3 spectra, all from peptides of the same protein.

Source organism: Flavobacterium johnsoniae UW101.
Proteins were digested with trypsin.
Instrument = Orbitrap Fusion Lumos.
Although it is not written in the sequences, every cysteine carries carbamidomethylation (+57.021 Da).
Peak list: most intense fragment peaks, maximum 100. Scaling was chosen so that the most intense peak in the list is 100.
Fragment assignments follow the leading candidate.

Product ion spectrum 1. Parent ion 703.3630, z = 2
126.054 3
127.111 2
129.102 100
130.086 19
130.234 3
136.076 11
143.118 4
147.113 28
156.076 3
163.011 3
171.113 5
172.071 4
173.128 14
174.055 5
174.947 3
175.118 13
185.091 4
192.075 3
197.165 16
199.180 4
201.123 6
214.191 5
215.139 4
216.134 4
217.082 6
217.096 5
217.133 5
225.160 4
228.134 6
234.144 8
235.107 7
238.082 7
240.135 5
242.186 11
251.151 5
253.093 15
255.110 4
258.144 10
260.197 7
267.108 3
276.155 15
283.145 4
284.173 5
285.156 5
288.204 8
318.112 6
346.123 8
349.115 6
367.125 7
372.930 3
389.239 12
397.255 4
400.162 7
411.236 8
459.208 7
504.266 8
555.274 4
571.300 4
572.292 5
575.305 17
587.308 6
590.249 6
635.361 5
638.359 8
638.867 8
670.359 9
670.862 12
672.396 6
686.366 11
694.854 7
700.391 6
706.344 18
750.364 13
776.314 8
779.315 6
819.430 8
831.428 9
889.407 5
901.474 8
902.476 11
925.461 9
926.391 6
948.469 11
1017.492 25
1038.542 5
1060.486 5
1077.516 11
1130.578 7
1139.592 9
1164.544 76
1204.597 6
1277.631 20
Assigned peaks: y1 +K 147.113 | y2 +E 276.155 | y3 +I 389.239 | y4 +D 504.266 | y5 +A 575.305 | y6 +M 706.344 | y7 +I 819.430 | y8 +E 948.469 | y9 +E 1077.516 | y10 +S 1164.544 | y11 +I 1277.631 | b2 +KI 242.186 | b5 +SEE 587.308 | b6 +I 700.391 | b7 +M 831.428 | b8 +A 902.476 | b9 +D 1017.492 | b10 +I 1130.578 | y1-H2O 129.102 | y1-NH3 130.086 | y2-H2O 258.144 | y9-NH3 1060.486 | b2-NH3 225.160 | a2 214.191 | a6 672.396 | prec-NH3++ 694.854 | int(MAD) 318.112 | int(SEE) 346.123 | int(ISEE) 459.208
Possible peptides: {"KISEEIMADIEK": 0.99}

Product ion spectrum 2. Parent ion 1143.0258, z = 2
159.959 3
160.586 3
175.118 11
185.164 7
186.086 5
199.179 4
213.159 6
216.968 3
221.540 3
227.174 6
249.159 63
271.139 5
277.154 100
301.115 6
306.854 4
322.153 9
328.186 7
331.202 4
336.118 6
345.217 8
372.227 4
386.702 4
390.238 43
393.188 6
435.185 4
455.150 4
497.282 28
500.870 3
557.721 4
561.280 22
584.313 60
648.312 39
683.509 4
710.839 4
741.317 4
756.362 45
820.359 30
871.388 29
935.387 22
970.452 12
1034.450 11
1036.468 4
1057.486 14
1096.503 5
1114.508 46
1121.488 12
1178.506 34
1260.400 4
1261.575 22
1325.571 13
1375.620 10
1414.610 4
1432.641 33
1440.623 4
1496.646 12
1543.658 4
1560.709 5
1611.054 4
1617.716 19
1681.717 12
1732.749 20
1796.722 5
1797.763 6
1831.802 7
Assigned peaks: y1 +R 175.118 | y2 +M(+15.99) 322.153 | y3 +A 393.188 | y5 +PA 561.280 | y6 +S 648.312 | y8 +GD 820.359 | y9 +D 935.387 | y10 +V 1034.450 | y11 +S 1121.488 | y12 +G 1178.506 | y13 +F 1325.571 | y15 +GN 1496.646 | y17 +GQ 1681.717 | b2 +YL 277.154 | b3 +L 390.238 | y5-CH4SO 497.282 | y6-CH4SO 584.313 | y8-CH4SO 756.362 | y9-CH4SO 871.388 | y10-CH4SO 970.452 | y11-CH4SO 1057.486 | y12-CH4SO 1114.508 | y13-CH4SO 1261.575 | y14-CH4SO 1375.620 | y15-CH4SO 1432.641 | y17-CH4SO 1617.716 | y18-CH4SO 1732.749 | b3-H2O 372.227 | a2 249.159 | int(LV-CO) 185.164 | int(GQ) 186.086 | int(LL-CO) 199.179 | int(LV) 213.159 | int(LL) 227.174 | int(DGQ) 301.115 | int(LVD) 328.186
Possible peptides: {"YLLVDGQGNFGSVDGDSPAAM(+15.99)R": 0.99}

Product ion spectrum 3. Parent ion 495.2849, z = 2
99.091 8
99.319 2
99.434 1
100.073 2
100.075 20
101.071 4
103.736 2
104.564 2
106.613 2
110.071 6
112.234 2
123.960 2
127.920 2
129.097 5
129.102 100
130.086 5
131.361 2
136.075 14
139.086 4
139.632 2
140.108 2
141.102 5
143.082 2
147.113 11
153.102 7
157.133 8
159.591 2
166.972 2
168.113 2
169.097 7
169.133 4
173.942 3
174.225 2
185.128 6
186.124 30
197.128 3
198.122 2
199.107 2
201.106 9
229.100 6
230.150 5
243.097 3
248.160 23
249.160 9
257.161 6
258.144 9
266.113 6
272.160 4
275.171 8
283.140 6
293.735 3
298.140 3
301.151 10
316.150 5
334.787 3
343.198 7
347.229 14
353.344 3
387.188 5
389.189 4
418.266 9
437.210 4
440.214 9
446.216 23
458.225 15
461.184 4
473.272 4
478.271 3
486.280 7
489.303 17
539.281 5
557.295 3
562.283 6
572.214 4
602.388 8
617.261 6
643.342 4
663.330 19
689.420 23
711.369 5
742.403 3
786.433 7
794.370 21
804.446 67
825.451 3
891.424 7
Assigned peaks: y1 +K 147.113 | y2 +T 248.160 | y3 +V 347.229 | y4 +A 418.266 | y5 +A 489.303 | y6 +I 602.388 | y7 +S 689.420 | y8 +D 804.446 | b2 +GK 186.124 | b3 +D 301.151 | b7 643.342 | b8 +V 742.403 | y1-H2O 129.102 | y1-NH3 130.086 | y2-H2O 230.150 | y8-H2O 786.433 | b2-H2O 168.113 | b2-NH3 169.097 | b3-H2O 283.140 | b9-H2O 825.451 | prec-H2O++ 486.280 | int(SIA) 272.160 | int(DSI-H2O) 298.140 | int(DSI) 316.150 | int(SIAA) 343.198 | int(DSIA) 387.188
Possible peptides: {"GKDSIAAVTK": 0.99}
Further peaks fit a co-eluting peptide: VPMTTADQK/2 at m/z 495.75, with b2 197.128 | y2 275.171 | y5 562.283 | y6 663.330 | y7 794.370 | y8 891.424

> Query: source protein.
DNA gyrase subunit A (gyrA, A5FGR8).

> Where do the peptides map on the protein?
YLLVDGQGNFGSVDGDSPAAMR (99-120), KISEEIMADIEK (128-139), GKDSIAAVTK (808-817).

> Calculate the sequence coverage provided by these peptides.
5% (44 of 879 residues).